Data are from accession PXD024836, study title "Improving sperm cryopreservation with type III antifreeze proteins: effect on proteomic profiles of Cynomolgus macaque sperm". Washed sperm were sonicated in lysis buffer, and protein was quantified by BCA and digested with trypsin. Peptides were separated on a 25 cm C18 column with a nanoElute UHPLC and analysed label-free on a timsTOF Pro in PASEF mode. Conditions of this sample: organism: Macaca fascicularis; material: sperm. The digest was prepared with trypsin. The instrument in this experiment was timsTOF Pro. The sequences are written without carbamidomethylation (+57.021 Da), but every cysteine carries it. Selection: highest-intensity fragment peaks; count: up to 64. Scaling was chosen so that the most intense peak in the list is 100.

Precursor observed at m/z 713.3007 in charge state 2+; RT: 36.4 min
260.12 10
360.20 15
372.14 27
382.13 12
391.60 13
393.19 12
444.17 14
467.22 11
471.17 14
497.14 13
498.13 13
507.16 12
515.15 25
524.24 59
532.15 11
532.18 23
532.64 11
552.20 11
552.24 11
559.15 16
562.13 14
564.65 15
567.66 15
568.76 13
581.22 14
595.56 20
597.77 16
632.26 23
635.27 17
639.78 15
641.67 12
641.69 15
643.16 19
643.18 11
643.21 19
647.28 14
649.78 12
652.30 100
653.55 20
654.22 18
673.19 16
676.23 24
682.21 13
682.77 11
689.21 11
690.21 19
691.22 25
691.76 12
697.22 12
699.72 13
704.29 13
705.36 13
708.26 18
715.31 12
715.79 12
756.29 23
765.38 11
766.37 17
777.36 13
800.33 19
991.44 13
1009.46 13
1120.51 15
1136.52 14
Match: ECQDQLQGYER (high, 99%)
Mods: only the fixed ones; Mass error: -8.5 ppm; Share of listed intensity explained: 33%; Bonds covered: 5 of 10; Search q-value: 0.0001; Neutral mass: 1424.587 Da; Residues the ladder does not order: E1-C2, Q3-Q5, Y9-R11
Ions assigned:
* 372.14 = internal QDQ
* 467.22 = y3
* 515.15 = b4-18
* 524.24 = y4
* 568.76 = y9^2
* 635.27 = y5-17
* 639.78 = y10-18^2
* 643.21 = b5-18
* 652.30 = y5
* 704.29 = precursor-18^2
* 756.29 = b6-18
* 765.38 = y6
* 991.44 = y8-17
* 1136.52 = y9